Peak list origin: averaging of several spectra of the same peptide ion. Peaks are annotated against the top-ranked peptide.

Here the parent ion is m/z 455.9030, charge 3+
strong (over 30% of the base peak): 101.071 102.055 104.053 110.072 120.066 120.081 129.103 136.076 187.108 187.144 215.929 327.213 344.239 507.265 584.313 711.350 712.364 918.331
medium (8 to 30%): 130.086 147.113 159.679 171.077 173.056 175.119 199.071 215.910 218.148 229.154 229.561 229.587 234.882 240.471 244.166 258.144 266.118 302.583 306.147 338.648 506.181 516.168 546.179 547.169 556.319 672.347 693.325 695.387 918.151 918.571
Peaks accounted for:
* 147.113 = y1
* 507.265 = y4
* 711.350 = y6
* 327.213 = b3
* 584.313 = b5
* 712.364 = b7
* 129.103 = y1-18
* 130.086 = y1-17
* 258.144 = y2-17
* 556.319 = a5
* 306.147 = internal-GFT
* 101.071 = Q immonium
* 102.055 = E immonium
* 104.053 = M immonium
* 120.081 = F immonium
Proposed peptides: {"RGLQEAGFTMQK": 0.99}
PTMs: none; Calculated mass: 1364.6871 Da; Intensity explained: 43%; Cleavages seen: 6 of 11; Order not fixed by the main ion series: R1-L3, Q4-E5, T9-Q11

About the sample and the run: Taxon: Escherichia coli. Acquired with HCD fragmentation.